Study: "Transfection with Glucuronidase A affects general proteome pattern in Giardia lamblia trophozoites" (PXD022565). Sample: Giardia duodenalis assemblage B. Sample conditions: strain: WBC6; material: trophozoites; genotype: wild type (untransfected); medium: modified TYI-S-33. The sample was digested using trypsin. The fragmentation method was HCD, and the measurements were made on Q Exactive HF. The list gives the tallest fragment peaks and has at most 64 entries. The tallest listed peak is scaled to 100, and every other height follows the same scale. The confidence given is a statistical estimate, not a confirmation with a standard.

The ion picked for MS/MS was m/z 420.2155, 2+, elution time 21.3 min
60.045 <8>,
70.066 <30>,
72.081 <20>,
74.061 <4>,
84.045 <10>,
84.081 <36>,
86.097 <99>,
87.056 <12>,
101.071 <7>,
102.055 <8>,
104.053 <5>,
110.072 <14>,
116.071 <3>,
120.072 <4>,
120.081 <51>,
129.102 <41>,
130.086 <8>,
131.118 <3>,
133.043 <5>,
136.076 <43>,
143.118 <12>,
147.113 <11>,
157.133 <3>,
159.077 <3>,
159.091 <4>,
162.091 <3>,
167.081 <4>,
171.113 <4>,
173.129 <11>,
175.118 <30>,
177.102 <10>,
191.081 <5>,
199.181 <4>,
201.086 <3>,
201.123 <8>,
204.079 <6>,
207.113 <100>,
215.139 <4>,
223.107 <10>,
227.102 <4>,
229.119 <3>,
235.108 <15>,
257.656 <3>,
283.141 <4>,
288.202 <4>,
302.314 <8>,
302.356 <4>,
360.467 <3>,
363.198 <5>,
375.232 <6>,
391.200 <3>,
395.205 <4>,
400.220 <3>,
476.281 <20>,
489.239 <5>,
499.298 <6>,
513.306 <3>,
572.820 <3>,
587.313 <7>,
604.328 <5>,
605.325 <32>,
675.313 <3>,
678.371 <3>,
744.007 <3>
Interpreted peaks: y1 (175.12), y2 (288.20), y3 (375.23), y4 (476.28), y5 (605.33), b2 (235.11), y5-18 (587.31), a1 (60.05), a2 (207.11), internal SI-28 (173.13), internal SI (201.12), Imm-T (74.06), Imm-E-18 (84.05), Imm-L/I (86.10), Imm-E (102.06), Imm-F (120.08)
Assignment: SFETSIR (high)
Mods: none | Chemical formula: C36H58N10O13 | Monoisotopic mass: 838.4185 Da | Precursor error: -2.4 ppm | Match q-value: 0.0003